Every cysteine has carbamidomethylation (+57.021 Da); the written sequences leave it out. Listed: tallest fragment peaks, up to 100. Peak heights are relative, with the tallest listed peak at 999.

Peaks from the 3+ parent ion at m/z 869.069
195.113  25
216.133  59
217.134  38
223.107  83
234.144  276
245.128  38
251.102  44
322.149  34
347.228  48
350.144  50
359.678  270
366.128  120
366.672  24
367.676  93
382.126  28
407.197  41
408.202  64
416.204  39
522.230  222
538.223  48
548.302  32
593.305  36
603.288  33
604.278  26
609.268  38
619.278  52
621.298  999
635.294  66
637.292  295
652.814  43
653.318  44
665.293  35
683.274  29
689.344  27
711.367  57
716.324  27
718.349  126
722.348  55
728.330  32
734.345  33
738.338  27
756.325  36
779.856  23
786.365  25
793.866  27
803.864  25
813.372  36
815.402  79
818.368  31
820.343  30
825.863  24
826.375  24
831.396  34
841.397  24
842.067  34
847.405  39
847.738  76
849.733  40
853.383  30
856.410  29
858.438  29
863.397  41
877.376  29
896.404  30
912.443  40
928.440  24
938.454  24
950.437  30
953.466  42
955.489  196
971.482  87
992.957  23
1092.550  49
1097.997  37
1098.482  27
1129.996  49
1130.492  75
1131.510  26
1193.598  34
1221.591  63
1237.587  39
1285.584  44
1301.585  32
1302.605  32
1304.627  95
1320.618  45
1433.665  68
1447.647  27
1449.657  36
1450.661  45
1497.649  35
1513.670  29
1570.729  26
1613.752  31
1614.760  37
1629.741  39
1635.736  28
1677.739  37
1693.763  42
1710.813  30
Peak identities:
621.298,b5
234.144,y2
359.678,b6^2
522.230,b4
955.489,y8
718.349,b6
366.128,SYD internal
1304.627,y11
223.107,SY-CO internal
815.402,b7
847.738,prec-CH4SO^3
1130.492,b19^2 M+1
1433.665,y12
408.202,b7^2
216.133,y2-H2O
711.367,y6
722.348,PFYSNI internal
350.144,PDH internal
1129.996,b19^2
1092.550,y9
347.228,y3
1450.661,b13-CH4SO M+1
251.102,SY internal
653.318,y11^2 M+1
652.814,y11^2
1693.763,y14
863.397,prec-NH3^3
1629.741,y14-CH4SO
1237.587,b11-CH4SO
609.268,PFYSN internal
245.128,PF internal
217.134,PF-CO internal
1449.657,b13-CH4SO
593.305,a5
603.288,b5-H2O
548.302,y5
1301.585,b11
858.438,y7
1513.670,b13
604.278,b5-NH3
195.113,PP internal
841.397,y7-NH3
825.863,b14^2
938.454,y8-NH3
992.957,y17^2
Potential peptides:
1. RSYDVPPPP(+15.99)M(+15.99)EPDHPFYSNISK [very weak, 20%]
2. RSYDVPPP(+15.99)PM(+15.99)EPDHPFYSNISK [very weak, 15%]
3. RSYDVPP(+15.99)PPM(+15.99)EPDHPFYSNISK [very weak, 15%]
4. RSYDVPPPPM(+15.99)EP(+15.99)DHPFYSNISK [very weak, 10%]
Measured neutral mass: 2604.185 Da

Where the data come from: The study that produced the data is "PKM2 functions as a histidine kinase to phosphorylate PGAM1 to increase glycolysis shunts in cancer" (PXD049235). Sample origin: Homo sapiens. Conditions of this sample: strain: A549; material: cells; extract: PGAM1 immunoprecipitate, in-gel digest. Digestion was done with trypsin. Instrument = Q Exactive HF; fragmentation = HCD.